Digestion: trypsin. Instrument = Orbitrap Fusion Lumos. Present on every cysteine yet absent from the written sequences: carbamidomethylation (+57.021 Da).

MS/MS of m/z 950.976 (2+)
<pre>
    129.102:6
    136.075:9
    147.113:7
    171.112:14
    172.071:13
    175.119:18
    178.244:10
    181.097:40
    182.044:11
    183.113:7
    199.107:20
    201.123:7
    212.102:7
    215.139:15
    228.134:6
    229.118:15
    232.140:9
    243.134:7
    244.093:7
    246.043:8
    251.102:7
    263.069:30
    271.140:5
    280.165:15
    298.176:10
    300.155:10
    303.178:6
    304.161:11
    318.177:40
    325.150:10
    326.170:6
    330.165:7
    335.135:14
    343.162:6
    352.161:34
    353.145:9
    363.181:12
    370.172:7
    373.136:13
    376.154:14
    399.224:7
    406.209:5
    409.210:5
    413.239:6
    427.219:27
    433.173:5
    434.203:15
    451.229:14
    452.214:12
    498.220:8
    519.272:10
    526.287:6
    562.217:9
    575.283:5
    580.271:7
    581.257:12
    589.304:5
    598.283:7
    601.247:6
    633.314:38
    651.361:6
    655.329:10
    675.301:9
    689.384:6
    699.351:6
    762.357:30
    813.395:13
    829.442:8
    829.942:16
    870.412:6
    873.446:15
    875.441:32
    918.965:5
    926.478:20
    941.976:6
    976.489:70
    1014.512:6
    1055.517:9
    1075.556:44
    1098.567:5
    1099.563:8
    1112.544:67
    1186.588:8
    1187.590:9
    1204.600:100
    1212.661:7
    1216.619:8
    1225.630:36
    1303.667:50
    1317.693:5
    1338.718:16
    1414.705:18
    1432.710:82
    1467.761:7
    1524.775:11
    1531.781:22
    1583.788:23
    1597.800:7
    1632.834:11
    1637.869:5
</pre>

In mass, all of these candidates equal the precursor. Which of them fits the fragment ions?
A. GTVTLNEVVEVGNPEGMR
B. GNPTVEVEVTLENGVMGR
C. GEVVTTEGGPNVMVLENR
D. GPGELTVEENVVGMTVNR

Choice B, GNPTVEVEVTLENGVMGR.

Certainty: 99%
Peak annotations:
171.112	internal PT-CO
172.071	b(2)
175.119	y(1)
181.097	internal PT-H2O
183.113	internal TV-H2O
199.107	internal PT
201.123	internal TV
212.102	internal NP
215.139	internal TL
229.118	internal VE
232.140	y(2)
243.134	internal LE
244.093	internal EN
271.140	internal NGV
280.165	internal PTV-H2O
298.176	internal PTV
330.165	internal TVE
352.161	b(4)-H2O
353.145	b(4)-NH3
363.181	y(3)
370.172	b(4)
427.219	internal PTVE
451.229	b(5)-H2O
452.214	b(5)-NH3
519.272	y(5)
526.287	internal PTVEV
580.271	b(6)-H2O
581.257	b(6)-NH3
598.283	b(6)
633.314	y(6)
655.329	internal PTVEVE
762.357	y(7)
875.441	y(8)
941.976	p-H2O²⁺
976.489	y(9)
1075.556	y(10)
1186.588	y(11)-H2O
1187.590	y(11)-H2O isotope
1204.600	y(11)
1303.667	y(12)
1414.705	y(13)-H2O
1432.710	y(13)
1531.781	y(14)
1632.834	y(15)
Likely also present: DM(+15.99)LGELLGELNASHTGAR (2+, m/z 950.47): b(2) 263.069, y(3) 303.178, b(3) 376.154, b(4) 433.173, b(5) 562.217, b(6) 675.301, y(7) 699.351, y(8) 813.395, y(9) 926.478, y(10) 1055.517, y(11) 1112.544, y(12) 1225.630, y(13) 1338.718, y(14) 1467.761, y(15) 1524.775, y(16) 1637.869